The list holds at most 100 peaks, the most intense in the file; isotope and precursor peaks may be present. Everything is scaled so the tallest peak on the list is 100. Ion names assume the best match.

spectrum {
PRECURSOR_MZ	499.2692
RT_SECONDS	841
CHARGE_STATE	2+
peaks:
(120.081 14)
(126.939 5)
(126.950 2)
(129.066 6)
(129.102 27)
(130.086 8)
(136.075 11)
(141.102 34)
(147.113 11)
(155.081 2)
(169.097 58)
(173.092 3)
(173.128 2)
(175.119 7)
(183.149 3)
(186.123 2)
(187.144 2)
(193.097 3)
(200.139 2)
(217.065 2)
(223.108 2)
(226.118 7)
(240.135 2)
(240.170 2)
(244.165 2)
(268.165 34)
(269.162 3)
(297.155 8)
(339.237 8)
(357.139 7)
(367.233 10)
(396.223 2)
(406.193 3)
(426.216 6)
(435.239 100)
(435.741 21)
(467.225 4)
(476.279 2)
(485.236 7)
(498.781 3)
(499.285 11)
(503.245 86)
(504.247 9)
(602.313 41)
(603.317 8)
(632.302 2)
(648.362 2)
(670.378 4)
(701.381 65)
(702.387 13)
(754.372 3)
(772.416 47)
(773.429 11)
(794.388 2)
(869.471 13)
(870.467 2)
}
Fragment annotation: 147.113 [y(1) +K], 406.193 [y(4) +SGD], 503.245 [y(5) +P], 602.313 [y(6) +V], 701.381 [y(7) +V], 772.416 [y(8) +A], 869.471 [y(9) +P], 435.239 [y(9) 2+], 129.066 [b(2) +GA], 226.118 [b(3) +P], 297.155 [b(4) +A], 396.223 [b(5) +V], 129.102 [y(1)-H2O], 130.086 [y(1)-NH3], 485.236 [y(5)-H2O], 269.162 [a(4)], 141.102 [int. AP-CO], 169.097 [int. AP], 240.135 [int. APA], 268.165 [int. PAV], 357.139 [int. PSGD], 367.233 [int. PAVV], 435.741 [y(9) 2+ iso1], 504.247 [y(5) iso1], 603.317 [y(6) iso1], 702.387 [y(7) iso1], 870.467 [y(9) iso1]
Candidate: GAPAVVPSGDK [99%]
Mods: none
Precursor mass error: -0.2 ppm
Bond coverage: 7 of 10
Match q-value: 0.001
Observed mass: 996.524 Da
Termini: one end was not made by the enzyme
Residues whose order the peaks leave open: G1-A2, S8-D10

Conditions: Cleavage enzyme: trypsin. Peptides were fragmented with HCD.